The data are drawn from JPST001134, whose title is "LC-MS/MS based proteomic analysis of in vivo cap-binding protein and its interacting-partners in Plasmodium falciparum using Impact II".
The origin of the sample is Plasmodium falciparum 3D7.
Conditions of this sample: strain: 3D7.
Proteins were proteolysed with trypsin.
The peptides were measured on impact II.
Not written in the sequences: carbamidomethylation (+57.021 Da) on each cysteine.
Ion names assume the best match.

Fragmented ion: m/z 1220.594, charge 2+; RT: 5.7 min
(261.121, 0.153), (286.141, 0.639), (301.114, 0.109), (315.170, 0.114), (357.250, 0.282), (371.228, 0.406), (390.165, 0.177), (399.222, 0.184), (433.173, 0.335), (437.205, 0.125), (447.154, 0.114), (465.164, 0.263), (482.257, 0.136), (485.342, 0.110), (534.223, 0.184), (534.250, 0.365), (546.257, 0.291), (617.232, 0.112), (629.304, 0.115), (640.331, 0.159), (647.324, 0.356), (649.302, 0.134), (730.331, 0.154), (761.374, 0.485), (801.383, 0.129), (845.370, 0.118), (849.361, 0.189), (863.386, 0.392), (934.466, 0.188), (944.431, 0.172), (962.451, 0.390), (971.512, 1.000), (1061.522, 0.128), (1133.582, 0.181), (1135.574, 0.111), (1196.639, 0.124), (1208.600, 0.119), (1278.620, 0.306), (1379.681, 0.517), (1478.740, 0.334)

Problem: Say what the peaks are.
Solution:
534.25: y5+
647.32: y6+
761.37: y7+
971.51: y9+
1278.62: y12+
1379.68: y13+
1478.74: y14+
286.14: b3+
399.22: b4+
546.26: b5+
863.39: b8+
962.45: b9+
1061.52: b10+
315.17: y3-NH3+
482.26: b5-CH4SO+
629.30: b6-H2O+
730.33: b7-H2O+
845.37: b8-H2O+
944.43: b9-H2O+
371.23: a4+
261.12: internal YP
301.11: internal DAN
433.17: internal GDIM[Oxidation]
465.16: internal M[Oxidation]TTD
640.33: internal PINLSD

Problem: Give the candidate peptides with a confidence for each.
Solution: IGDIM[Oxidation]TTDVVTGSYPINLSDANK
Reliability: 99%

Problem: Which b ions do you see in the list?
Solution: b3, b4, b5, b8, b9 and b10.